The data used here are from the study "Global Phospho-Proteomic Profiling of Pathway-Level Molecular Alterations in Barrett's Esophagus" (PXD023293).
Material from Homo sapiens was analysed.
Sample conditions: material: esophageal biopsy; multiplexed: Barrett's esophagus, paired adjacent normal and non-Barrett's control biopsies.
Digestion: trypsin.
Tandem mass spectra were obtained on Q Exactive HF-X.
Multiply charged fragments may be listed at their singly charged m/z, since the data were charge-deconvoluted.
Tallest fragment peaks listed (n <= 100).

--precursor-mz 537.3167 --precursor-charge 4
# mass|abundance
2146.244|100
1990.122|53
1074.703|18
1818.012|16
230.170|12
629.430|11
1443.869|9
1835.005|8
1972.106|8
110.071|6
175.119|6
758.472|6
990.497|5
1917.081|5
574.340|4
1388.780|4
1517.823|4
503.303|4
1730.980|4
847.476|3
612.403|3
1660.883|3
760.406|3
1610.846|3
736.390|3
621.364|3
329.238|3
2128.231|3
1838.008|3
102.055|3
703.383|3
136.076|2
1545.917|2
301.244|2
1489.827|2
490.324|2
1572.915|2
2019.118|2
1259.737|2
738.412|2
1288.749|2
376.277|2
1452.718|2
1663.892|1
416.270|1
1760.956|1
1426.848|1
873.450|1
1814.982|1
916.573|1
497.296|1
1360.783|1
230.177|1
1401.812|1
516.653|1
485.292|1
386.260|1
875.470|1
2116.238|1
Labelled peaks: 175.119: y1 +R | 629.430: y3 +PK[TMT6plex] | 758.472: y4 +E | 1443.869: y9 | 1572.915: y10 +E | 1730.980: y12 +SA | 1818.012: y13 +S | 329.238: b1 +[TMT6plex]-V | 416.270: b2 +S | 503.303: b3 +S | 574.340: b4 +A | 703.383: b5 +E | 760.406: b6 +G | 1259.737: b9 +AAK[TMT6plex] | 1388.780: b10 +E | 1517.823: b11 +E | 612.403: y3-NH3 | 1426.848: y9-NH3 | 485.292: b3-H2O | 621.364: b9-H2O++ | 301.244: a1 | 1360.783: a10 | 1489.827: a11 | 2146.244: parent | 102.055: imm. E | 230.170: intact tag
Sequences that fit:
- [TMT6plex]-VSSAEGAAK[TMT6plex]EEPK[TMT6plex]R - near certain, 99%
Modified residues: a TMT 6/10/11-plex tag on the N-terminus, a TMT 6/10/11-plex tag on K9 and a TMT 6/10/11-plex tag on K13
Matched intensity: 58%
Bond coverage: 10 of 13
From protein: Non-histone chromosomal protein HMG-14 (HMGN1, P05114)
Location: 6-19
Protein's organism: Homo sapiens
Neutral mass: 2145.238 Da